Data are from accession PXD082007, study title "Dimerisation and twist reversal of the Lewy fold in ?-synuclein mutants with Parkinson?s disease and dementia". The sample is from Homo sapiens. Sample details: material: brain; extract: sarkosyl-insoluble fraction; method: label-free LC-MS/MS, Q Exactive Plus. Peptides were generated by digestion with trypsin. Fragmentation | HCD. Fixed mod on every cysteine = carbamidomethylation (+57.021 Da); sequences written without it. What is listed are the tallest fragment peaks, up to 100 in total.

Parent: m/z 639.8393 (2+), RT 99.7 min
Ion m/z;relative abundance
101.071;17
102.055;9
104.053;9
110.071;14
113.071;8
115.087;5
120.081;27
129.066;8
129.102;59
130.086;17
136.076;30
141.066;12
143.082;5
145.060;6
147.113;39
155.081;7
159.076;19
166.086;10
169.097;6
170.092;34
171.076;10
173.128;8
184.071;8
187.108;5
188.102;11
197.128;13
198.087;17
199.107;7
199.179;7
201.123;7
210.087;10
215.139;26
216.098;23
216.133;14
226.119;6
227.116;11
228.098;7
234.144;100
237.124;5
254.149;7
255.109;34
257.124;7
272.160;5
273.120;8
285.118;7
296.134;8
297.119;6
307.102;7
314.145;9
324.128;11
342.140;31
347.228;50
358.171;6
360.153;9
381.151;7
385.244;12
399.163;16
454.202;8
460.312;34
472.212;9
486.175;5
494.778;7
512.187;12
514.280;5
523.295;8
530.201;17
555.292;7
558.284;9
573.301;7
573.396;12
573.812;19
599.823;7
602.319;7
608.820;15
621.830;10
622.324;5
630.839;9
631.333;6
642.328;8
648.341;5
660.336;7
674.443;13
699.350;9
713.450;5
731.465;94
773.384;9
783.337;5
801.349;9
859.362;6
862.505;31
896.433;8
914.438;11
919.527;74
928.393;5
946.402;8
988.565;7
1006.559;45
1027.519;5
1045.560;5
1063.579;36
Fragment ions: 147.113 = y1, 234.144 = y2, 347.228 = y3, 460.312 = y4, 573.396 = y5, 674.443 = y6, 731.465 = y7, 862.505 = y8, 919.527 = y9, 1006.559 = y10, 1063.579 = y11, 216.098 = b3, 273.120 = b4, 360.153 = b5, 129.102 = y1-H2O, 130.086 = y1-NH3, 216.133 = y2-H2O, 713.450 = y7-H2O, 494.778 = y10-H2O++, 1045.560 = y11-H2O, 573.812 = y12-H2O++, 602.319 = y13-H2O++, 198.087 = b3-H2O, 255.109 = b4-H2O, 342.140 = b5-H2O, 399.163 = b6-H2O, 530.201 = b7-H2O, 801.349 = b10-H2O, 914.438 = b11-H2O, 1027.519 = b12-H2O, 188.102 = a3, 630.839 = precursor-H2O++, 141.066 = int(GT-H2O), 145.060 = int(GS), 159.076 = int(GT), 173.128 = int(IS-CO), 197.128 = int(TL-H2O), 201.123 = int(IS), 215.139 = int(TL), 254.149 = int(GTL-H2O), 272.160 = int(GTL), 385.244 = int(GTLL), 104.053 = Imm-M
Proposed sequence: GGTGSGMGTLLISK (prob. 50%); GGTGSGMGTLLLSK (prob. 50%)
The sequence fits with Ile and with Leu.
Precursor neutral mass: 1277.664 Da